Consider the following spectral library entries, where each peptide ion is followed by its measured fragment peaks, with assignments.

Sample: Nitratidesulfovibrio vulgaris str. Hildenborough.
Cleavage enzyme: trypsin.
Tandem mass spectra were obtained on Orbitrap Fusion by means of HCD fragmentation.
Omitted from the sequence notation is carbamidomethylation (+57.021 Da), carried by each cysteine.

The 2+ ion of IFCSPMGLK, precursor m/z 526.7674
102.055/4
120.081/59 "imm(F)"
129.103/100 "y1-H2O"
130.087/14 "y1-NH3"
133.043/16 "imm(C(cam))"
136.076/10
143.118/22
147.113/17 "y1"
173.474/17
173.484/26
175.120/21
176.715/4
176.724/4
185.093/10
187.109/10
189.274/4
203.119/5
212.103/15
213.088/18
215.140/32
223.109/29
233.166/54 "a2"
242.188/10 "y2-H2O"
243.135/23
245.077/5
251.104/14
256.203/5
261.161/16 "b2"
276.065/10
294.182/18
295.142/5
298.201/10
313.152/5
317.219/10 "y3"
358.162/30
405.110/18
405.215/4
454.267/6
498.343/5
514.301/5
538.253/6
545.315/42 "y5"
553.258/5
575.318/21
578.368/5
595.395/80
621.286/5
632.346/50 "y6"
677.366/4
680.273/4
688.400/24
694.466/17
698.285/39
748.402/4
768.434/4
792.377/95 "y7"
801.487/10
809.489/22
810.493/23
811.366/9
912.419/4
938.532/4
939.446/41 "y8"
939.540/7
Confidence: near certain

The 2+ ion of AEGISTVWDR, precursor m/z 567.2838
100.542/3
101.071/4
102.055/5 "imm(E)"
105.687/3
117.513/3
120.081/3
129.103/6
136.077/3
139.173/3
143.118/24
147.739/3
147.873/4
147.878/6
147.884/4
155.082/12
167.425/3
173.093/38 "a2"
173.470/4
173.480/34
173.489/4
175.120/22 "y1"
178.054/9
187.072/4 "int. EG"
201.088/35 "b2"
205.132/4
210.027/4
220.717/3
230.114/4 "a3"
237.910/3
238.045/3
258.109/39 "b3"
258.145/3 "int. GIS"
279.159/3
303.968/3
304.011/3
325.189/3
341.184/3
343.199/6
364.596/3
369.178/3
376.799/3
401.927/3
476.227/15 "y3"
496.264/3
531.288/3
556.307/3
573.680/3
575.297/11 "y4"
607.322/4
676.345/22 "y5"
677.357/3
703.390/6
715.343/3
727.352/5
763.377/100 "y6"
817.392/3
818.400/4
820.389/3
876.464/4 "y7"
877.479/13
932.482/3
933.482/67 "y8"
1046.643/3
1116.667/4
Confidence: near certain